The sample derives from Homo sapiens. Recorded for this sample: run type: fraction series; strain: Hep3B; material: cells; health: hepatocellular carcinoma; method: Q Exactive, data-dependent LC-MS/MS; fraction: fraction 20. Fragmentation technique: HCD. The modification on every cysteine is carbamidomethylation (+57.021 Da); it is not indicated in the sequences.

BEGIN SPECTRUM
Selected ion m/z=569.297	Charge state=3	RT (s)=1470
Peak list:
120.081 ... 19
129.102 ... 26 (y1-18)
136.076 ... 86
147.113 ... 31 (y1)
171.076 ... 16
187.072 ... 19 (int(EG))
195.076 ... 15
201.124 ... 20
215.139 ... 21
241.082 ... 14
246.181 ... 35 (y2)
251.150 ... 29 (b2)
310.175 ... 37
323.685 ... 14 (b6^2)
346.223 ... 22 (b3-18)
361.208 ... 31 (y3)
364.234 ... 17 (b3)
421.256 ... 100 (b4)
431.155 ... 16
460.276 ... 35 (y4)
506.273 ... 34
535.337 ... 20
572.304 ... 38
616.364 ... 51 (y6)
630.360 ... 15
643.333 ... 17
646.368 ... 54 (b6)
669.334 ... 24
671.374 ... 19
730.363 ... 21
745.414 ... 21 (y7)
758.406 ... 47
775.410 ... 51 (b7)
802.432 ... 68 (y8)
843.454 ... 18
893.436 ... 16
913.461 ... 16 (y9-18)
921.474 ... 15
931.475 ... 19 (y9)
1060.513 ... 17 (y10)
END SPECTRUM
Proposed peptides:
1. HLLGPQEEGEGVVDVK | high, 99%
Modified residues: none | Elemental formula: C74H120N20O26 | From protein: Peroxisomal membrane protein PEX14 (PEX14, O75381) | Precursor neutral mass: 1704.869 Da